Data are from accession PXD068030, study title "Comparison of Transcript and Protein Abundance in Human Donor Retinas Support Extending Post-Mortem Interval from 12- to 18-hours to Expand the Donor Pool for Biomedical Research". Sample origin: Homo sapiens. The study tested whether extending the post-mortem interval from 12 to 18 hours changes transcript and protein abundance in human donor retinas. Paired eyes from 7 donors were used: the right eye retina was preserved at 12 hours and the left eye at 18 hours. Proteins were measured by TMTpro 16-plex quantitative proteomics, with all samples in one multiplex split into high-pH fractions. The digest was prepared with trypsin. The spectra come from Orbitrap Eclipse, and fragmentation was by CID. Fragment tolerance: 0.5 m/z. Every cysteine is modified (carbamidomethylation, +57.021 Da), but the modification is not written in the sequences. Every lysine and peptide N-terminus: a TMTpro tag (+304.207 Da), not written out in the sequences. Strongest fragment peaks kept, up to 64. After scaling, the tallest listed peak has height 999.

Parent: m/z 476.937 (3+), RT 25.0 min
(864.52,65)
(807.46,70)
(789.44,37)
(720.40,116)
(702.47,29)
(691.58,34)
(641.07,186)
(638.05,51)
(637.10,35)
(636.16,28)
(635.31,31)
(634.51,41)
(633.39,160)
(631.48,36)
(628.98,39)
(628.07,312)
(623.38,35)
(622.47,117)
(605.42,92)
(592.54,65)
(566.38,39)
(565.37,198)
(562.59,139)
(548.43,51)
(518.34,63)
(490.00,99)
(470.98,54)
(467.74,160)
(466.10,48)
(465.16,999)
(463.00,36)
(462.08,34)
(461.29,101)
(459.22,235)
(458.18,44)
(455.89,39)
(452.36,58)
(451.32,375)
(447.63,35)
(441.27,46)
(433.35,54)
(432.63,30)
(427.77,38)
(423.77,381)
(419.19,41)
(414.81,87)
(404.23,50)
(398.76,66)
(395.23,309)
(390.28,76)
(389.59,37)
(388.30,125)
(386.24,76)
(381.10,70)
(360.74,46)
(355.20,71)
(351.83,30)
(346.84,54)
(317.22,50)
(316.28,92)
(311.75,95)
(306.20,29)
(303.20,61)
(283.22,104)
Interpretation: NVDSSGNK, 99%
Molecular formula: C47[13C]14H103N13[15N]4O21
Backbone bonds with an ion: 7 of 7
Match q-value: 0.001
Protein match: Scaffold attachment factor B1 (SAFB, Q15424)
Location: 47-54
Protein's organism: Homo sapiens
Measured neutral mass: 1427.789 Da
Order not shown by the fragments: none
Assignments:
283.22 y2++
311.75 y3++
355.20 y4++
395.23 b5-H2O++
398.76 y5++
419.19 b1
423.77 b6-H2O++
451.32 y1
452.36 y1 iso1
490.00 b7++
518.34 b2
565.37 y2
566.38 y2 iso1
605.42 a3 or y3-NH3
622.47 y3
623.38 y3 iso1
633.39 b3
634.51 b3 iso1
720.40 b4
789.44 b5-H2O
807.46 b5
864.52 b6